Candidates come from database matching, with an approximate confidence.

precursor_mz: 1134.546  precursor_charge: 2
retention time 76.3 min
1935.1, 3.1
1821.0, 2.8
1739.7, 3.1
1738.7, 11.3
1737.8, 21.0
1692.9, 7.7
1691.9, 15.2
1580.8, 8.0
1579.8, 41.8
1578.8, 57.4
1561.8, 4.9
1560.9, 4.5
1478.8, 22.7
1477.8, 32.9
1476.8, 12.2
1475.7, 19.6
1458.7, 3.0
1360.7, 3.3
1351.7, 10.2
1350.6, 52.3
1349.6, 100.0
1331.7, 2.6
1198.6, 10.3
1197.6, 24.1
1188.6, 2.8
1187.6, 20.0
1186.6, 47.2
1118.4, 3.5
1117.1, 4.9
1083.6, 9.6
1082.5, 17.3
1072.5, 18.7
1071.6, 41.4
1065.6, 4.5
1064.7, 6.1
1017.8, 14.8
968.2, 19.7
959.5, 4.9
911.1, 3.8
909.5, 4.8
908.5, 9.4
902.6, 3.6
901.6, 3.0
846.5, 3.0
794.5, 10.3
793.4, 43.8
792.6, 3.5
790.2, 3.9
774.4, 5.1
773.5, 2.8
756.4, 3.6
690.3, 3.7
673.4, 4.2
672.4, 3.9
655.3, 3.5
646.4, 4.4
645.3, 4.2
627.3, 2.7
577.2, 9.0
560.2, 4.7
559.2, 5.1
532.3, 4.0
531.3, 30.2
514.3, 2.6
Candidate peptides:
  SFVNEITKYDYDFDLVSGR, probability 99%
Modifications: none | Elemental formula: C103H150N24O34 | Calculated monoisotopic mass: 2267.0746 Da | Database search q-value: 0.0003 | Source protein: PTS HPr component phosphorylation site (SAMN02745229_02080, A0A1M5Z8X4) | Residues: 16-34 | Taxon: Butyrivibrio fibrisolvens | Order taken from the database: S1-F2, L15-R19
Assignments: 514.3 is y5-NH3; 531.3 is y5; 532.3 is y5 isotope; 559.2 is b5-H2O; 577.2 is b5; 646.4 is y6; 672.4 is b6-H2O; 673.4 is b6-NH3; 690.3 is b6; 773.5 is b7-H2O; 774.4 is b7-NH3; 793.4 is y7; 794.5 is y7 isotope; 846.5 is y14++; 901.6 is b8-H2O; 908.5 is y8; 909.5 is y8 isotope; 911.1 is y15++; 968.2 is y16++; 1017.8 is y17++; 1071.6 is y9; 1072.5 is y9 isotope; 1082.5 is b9; 1083.6 is b9 isotope; 1186.6 is y10; 1187.6 is y10 isotope; 1197.6 is b10; 1198.6 is b10 isotope; 1331.7 is y11-H2O; 1349.6 is y11; 1350.6 is y11 isotope; 1360.7 is b11; 1458.7 is b12-NH3; 1475.7 is b12; 1476.8 is b12 isotope; 1477.8 is y12; 1478.8 is y12 isotope; 1561.8 is y13-NH3; 1578.8 is y13; 1579.8 is y13 isotope; 1691.9 is y14; 1692.9 is y14 isotope; 1737.8 is b14; 1738.7 is b14 isotope; 1821.0 is y15

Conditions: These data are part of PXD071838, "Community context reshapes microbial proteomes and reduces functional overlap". The proteins were cleaved with trypsin. Fragmentation method: CID. Fragment m/z values are accurate only to about 0.5.